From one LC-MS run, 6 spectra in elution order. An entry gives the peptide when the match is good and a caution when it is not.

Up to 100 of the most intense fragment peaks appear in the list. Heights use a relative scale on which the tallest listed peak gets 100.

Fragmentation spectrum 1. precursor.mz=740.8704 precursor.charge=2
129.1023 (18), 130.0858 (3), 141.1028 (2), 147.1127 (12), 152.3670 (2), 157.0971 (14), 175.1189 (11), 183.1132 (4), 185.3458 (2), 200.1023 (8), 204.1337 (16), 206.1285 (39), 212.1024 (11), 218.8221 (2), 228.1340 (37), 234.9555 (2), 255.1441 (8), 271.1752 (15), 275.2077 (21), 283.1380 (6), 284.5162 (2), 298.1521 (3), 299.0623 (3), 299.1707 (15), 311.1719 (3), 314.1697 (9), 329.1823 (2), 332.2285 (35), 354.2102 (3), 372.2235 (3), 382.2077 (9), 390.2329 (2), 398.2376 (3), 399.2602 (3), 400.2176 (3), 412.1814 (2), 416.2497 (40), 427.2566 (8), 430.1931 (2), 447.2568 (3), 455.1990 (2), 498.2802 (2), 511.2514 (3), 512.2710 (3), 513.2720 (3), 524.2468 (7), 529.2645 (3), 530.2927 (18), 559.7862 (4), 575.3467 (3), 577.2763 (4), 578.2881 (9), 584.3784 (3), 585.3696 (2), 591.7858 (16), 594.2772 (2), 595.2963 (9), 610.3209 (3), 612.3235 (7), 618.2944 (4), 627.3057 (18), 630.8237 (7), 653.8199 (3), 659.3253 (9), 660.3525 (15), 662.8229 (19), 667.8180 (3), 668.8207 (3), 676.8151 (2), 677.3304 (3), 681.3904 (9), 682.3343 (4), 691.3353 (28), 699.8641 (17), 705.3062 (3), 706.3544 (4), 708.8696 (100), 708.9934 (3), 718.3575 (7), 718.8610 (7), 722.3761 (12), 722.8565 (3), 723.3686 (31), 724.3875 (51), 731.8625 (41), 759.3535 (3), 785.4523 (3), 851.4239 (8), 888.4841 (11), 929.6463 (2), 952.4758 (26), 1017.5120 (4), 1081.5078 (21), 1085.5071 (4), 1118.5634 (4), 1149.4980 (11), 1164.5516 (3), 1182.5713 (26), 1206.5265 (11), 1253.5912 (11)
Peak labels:
precursor-CH4SO++ 708.87
precursor-H2O++ 731.86
b(3) 228.13
y(12)++ 691.34
y(9) 1182.57
y(7) 952.48
y(2) 275.21
y(8) 1081.51
y(11)++ 662.82
y(10)++ 627.31
a(2) 129.10
y(9)++ 591.79
b(4) 299.17
a(4) 271.18
b(2) 157.10
y(1) 147.11
y(5) 722.38
y(10) 1253.59
b(11) 1206.53
b(5)-H2O 382.21
y(6) 851.42
int GAA 200.10
y(11)-CH4SO++ 630.82
y(12)-H2O++ 682.33
y(9)-CH4SO++ 559.79
y(9)-CH4SO 1118.56
y(10)-H2O++ 618.29
b(6) 529.26
y(1)-NH3 130.09
y(3)-H2O 372.22
b(5) 400.22
b(6)-H2O 511.25
y(9)-H2O 1164.55
y(4) 575.35
b(12)++ 667.82
y(11)-H2O++ 653.82
b(8) 759.35
y(3) 390.23
Proposed peptide: VGAATETEM[+15.9949]K[+57.0215]DKK
Certainty: 65%
Could also be: VGAATETEM[+15.9949]KD[+57.0215]KK (prob. 5%); VGAATETEM[+15.9949]KDK[+57.0215]K (prob. 5%)

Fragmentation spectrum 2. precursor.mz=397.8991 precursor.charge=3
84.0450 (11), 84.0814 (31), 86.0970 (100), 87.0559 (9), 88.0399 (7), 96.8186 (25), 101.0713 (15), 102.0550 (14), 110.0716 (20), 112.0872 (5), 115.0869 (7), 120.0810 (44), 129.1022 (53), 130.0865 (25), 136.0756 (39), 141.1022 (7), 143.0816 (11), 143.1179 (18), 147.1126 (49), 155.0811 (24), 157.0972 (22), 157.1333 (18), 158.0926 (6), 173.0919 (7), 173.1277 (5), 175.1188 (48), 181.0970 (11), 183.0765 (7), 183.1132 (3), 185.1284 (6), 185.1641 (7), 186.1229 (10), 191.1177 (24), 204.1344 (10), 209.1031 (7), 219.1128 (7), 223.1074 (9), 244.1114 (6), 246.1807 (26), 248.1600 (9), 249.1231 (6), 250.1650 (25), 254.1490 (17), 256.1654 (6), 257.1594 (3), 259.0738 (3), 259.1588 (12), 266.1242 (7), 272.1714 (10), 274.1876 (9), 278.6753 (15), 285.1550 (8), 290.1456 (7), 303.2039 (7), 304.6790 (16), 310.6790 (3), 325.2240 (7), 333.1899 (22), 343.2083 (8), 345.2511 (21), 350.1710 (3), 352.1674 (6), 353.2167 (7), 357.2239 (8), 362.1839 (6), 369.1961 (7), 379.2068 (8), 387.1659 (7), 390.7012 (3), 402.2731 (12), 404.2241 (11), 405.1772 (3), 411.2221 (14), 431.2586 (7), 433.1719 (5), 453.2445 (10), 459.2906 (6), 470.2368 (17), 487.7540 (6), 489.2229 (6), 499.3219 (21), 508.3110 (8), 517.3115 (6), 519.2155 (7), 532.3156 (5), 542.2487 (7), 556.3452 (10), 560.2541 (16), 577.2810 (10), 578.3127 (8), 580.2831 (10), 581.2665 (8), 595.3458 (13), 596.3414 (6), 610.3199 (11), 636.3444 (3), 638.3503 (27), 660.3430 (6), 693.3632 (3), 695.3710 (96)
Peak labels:
imm. L/I 86.10
y(1)-H2O 129.10
y(1) 147.11
imm. K-NH3 84.08
y(2) 246.18
y(5)++ 250.17
y(1)-NH3 130.09
y(5) 499.32
y(3) 345.25
imm. H 110.07
int PGV 254.15
a(1) 101.07
imm. E 102.06
y(4) 402.27
imm. E-H2O 84.05
b(5) 580.28
int PGVV 353.22
b(2) 266.12
int GVV 256.17
precursor++ 596.34
y(10)++ 532.32
y(3)++ 173.13
b(6) 693.36
Proposed peptide: [+57.0215]-AHKGELPGVVK
Certainty: 65%
Could also be: AH[+57.0215]KGELPGVVK (prob. 10%); AHK[+57.0215]GELPGVVK (prob. 5%)

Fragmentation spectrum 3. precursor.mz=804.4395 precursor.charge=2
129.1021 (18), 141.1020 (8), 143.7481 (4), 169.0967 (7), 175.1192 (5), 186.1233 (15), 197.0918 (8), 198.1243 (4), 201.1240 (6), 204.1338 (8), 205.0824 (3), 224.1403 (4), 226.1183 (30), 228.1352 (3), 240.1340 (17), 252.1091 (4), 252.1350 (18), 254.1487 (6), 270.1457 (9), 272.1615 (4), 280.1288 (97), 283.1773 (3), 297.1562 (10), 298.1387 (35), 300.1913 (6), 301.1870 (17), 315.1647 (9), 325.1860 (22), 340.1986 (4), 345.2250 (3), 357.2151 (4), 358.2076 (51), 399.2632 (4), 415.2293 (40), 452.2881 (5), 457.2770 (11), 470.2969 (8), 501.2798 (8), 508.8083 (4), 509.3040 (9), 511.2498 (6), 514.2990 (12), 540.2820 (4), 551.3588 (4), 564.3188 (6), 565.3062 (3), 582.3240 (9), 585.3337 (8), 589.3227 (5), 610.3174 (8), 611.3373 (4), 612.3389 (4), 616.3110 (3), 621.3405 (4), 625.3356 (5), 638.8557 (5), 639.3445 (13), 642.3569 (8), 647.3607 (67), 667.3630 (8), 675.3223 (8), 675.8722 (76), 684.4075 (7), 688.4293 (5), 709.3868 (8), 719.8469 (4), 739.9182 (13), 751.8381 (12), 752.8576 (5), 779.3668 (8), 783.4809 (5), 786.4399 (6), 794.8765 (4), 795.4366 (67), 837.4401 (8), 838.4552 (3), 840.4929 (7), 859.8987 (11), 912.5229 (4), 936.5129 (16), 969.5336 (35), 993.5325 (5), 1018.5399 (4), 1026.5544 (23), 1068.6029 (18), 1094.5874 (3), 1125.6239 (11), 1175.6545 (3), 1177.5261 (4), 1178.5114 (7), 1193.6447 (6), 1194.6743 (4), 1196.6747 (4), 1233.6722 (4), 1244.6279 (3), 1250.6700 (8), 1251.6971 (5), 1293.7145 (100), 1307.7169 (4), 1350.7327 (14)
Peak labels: no ion series assigned
Proposed peptide: unknown

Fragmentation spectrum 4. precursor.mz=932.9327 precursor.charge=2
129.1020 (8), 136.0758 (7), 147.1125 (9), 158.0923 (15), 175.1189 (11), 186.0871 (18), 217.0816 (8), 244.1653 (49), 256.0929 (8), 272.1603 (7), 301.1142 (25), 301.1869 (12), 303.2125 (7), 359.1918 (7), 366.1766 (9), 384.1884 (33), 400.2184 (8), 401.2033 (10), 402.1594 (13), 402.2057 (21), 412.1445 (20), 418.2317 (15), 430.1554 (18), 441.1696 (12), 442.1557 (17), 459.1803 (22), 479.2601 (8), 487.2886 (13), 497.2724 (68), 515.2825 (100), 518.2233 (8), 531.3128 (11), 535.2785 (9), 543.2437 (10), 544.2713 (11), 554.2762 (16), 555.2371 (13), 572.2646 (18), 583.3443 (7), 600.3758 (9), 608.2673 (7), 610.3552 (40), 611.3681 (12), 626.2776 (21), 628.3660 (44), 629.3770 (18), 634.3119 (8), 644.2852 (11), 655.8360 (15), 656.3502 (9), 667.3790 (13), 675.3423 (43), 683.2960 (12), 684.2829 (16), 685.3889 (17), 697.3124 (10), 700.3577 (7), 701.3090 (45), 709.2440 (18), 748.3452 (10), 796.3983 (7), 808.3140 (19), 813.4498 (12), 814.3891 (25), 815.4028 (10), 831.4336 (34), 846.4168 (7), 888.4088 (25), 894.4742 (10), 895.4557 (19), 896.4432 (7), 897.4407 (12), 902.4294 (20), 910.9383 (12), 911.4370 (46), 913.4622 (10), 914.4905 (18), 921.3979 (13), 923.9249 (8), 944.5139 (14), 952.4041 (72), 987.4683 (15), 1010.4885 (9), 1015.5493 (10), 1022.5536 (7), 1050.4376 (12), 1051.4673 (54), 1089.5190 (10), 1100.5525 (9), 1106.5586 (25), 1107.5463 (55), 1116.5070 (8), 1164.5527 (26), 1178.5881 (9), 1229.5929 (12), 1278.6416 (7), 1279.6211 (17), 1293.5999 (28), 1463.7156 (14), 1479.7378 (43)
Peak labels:
y(9) 952.40
y(10) 1051.47
y(2) 244.17
b(7) 701.31
y(12) 1293.60
y(11) 1164.55
b(8) 814.39
y(9)-CH4SO 888.41
b(3) 301.11
b(5) 459.18
b(9)-H2O 895.46
b(6) 572.26
b(2) 186.09
a(2) 158.09
y(10)-CH4SO 987.47
y(14) 1463.72
b(4) 402.16
b(5)-H2O 441.17
b(7)-H2O 683.30
y(12)-CH4SO 1229.59
a(6) 544.27
int TGLE 401.20
y(7) 748.35
b(9) 913.46
y(1) 147.11
y(11)-CH4SO 1100.55
precursor-H2O++ 923.92
y(1)-H2O 129.10
int TGL 272.16
y(3) 359.19
Proposed peptide: [+57.0215]-GADTGLEIVGM[+15.9949]NSTSDPK
Certainty: 45%
Could also be: GAD[+57.0215]TGLEIVGM[+15.9949]NSTSDPK (prob. 5%)

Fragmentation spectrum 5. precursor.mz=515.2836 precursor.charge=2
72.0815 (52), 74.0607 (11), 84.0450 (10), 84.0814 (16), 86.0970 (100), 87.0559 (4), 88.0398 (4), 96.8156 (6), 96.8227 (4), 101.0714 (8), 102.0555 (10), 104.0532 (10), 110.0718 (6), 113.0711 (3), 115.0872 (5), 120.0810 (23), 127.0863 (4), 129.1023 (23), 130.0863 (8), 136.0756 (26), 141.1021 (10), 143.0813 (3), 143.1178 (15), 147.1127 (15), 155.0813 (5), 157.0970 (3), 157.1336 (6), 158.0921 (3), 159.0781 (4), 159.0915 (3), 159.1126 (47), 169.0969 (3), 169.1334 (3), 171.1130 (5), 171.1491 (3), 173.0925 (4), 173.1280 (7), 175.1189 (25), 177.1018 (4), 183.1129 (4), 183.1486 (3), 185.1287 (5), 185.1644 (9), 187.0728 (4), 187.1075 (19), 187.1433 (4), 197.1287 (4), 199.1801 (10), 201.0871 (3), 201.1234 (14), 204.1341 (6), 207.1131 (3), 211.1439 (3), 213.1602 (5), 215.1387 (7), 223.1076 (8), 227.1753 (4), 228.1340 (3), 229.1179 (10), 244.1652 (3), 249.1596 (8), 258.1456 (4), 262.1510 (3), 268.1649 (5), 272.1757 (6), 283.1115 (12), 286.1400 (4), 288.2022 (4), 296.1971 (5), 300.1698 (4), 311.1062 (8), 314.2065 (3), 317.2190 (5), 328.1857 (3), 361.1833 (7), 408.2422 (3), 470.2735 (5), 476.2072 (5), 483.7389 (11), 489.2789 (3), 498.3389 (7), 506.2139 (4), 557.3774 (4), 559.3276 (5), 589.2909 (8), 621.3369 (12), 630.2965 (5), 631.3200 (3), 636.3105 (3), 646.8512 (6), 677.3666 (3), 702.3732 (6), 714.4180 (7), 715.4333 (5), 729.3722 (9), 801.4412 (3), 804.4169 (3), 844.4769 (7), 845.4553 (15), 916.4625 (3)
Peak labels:
imm. L/I 86.10
imm. V 72.08
y(1) 175.12
a(2) 201.12
imm. E 102.06
imm. E-H2O 84.05
b(2) 229.12
y(5) 589.29
y(3) 361.18
y(6) 702.37
y(4) 476.21
imm. D 88.04
y(5)-H2O++ 286.14
y(7) 801.44
b(3) 328.19
y(8) 916.46
y(1)-NH3 158.09
Proposed peptide: LDVLIN[+0.9840]GER
Certainty: 90%
Theoretical neutral mass: 1028.5502 Da; Precursor error: +2.4 ppm; Intensity explained: 31%; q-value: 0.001

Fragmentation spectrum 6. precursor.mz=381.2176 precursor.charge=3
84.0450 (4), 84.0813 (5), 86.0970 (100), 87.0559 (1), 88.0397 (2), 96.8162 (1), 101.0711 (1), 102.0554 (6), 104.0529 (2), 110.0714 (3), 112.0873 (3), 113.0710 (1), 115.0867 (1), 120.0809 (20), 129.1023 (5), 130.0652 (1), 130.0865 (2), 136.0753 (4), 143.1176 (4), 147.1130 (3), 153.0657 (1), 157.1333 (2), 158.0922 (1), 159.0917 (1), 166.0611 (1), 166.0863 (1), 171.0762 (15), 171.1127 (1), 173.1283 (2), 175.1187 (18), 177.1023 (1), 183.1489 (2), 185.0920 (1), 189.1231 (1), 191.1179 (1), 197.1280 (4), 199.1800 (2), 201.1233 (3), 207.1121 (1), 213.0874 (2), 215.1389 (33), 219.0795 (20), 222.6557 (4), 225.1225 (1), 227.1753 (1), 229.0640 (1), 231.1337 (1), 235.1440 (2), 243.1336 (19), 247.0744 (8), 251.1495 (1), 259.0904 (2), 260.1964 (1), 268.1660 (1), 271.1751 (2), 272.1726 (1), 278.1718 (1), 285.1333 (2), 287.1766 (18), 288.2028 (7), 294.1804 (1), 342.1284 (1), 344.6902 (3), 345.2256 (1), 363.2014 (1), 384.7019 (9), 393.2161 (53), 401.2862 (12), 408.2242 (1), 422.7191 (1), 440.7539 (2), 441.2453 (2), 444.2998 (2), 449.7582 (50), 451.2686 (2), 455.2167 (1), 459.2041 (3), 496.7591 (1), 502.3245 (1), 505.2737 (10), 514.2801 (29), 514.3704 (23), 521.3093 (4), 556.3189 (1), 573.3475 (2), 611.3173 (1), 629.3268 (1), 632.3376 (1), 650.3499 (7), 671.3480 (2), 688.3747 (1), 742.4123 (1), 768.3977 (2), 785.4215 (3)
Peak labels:
imm. L/I 86.10
y(6)++ 393.22
y(7)++ 449.76
a(2) 215.14
y(8)++ 514.28
b(2) 243.13
y(1) 175.12
y(4)++ 287.18
y(8)-H2O++ 505.27
y(6)-NH3++ 384.70
imm. E 102.06
imm. E-H2O 84.05
y(3)++ 222.66
imm. R-NH3 112.09
y(6) 785.42
y(5)++ 344.69
int PD 213.09
y(6)-NH3 768.40
y(7)-NH3++ 441.25
y(5)-NH3 671.35
imm. D 88.04
y(4) 573.35
y(7)-H2O++ 440.75
y(3) 444.30
y(5) 688.37
y(1)-NH3 158.09
int PD-CO 185.09
int PDELR 611.32
y(4)-NH3 556.32
int PDE 342.13
b(2)-H2O 225.12
int ELPD 455.22
y(4)-H2O++ 278.17
Proposed peptide: LELPDELRR at M+1
Certainty: 98%
Theoretical neutral mass: 1139.6299 Da; Intensity explained: 65%; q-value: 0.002

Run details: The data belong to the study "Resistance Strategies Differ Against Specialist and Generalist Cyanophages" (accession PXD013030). Conditions of this sample: organism: Synechococcus; treatment: cyanophage infection. The enzyme used for digestion was trypsin. Recorded with HCD fragmentation (instrument: Q Exactive).